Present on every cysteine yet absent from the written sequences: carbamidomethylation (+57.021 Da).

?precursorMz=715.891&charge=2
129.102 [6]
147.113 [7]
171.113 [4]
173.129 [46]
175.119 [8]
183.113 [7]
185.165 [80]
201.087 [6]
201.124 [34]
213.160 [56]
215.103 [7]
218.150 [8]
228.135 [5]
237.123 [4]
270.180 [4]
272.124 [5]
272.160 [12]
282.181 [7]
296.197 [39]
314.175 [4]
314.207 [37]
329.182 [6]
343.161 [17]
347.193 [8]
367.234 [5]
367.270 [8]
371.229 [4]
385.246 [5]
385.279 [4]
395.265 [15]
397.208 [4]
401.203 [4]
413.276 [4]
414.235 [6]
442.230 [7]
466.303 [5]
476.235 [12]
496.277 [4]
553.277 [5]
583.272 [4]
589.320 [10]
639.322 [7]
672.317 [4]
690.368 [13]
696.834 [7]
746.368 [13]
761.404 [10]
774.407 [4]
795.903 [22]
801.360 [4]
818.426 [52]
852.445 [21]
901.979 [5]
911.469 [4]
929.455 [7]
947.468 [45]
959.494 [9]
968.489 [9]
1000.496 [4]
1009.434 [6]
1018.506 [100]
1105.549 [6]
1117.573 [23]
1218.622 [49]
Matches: {"LVTVAEGATLEEAK": 0.99}
Backbone bonds with an ion: 12 of 13 | Observed mass: 1429.767 Da | Residues whose order the peaks leave open: L1-V2
Peak annotations:
y10: 1018.506
a2: 185.165
b2: 213.160
y8: 818.426
y12: 1218.622
y9: 947.468
b3-H2O: 296.197
b3: 314.207
y2-NH3: 201.124
y11: 1117.573
b4-H2O: 395.265
y6: 690.368
internal-TVA: 272.160
y4: 476.235
y5: 589.320
y7: 761.404
y2: 218.150
y3: 347.193
y9-H2O: 929.455
y1: 147.113
y3-H2O: 329.182
y1-H2O: 129.102
internal-AE: 201.087
b5-H2O: 466.303
internal-VA: 171.113
a4: 385.279
b4: 413.276
y8-NH3 2+: 401.203
internal-VTVA: 371.229
y10-H2O: 1000.496

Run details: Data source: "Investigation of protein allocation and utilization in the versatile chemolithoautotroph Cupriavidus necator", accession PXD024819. Sample: Cupriavidus necator H16. Experimental condition: strain: H16 (DSM 428); genome: GCA_000009285.2; material: whole cells; setting: chemostat steady state; medium: minimal medium, ammonium limitation (fructose carbon source); dilution rate: 0.25 per hour. Protease used: trypsin. Spectra were acquired by HCD fragmentation; the instrument was Q Exactive HF.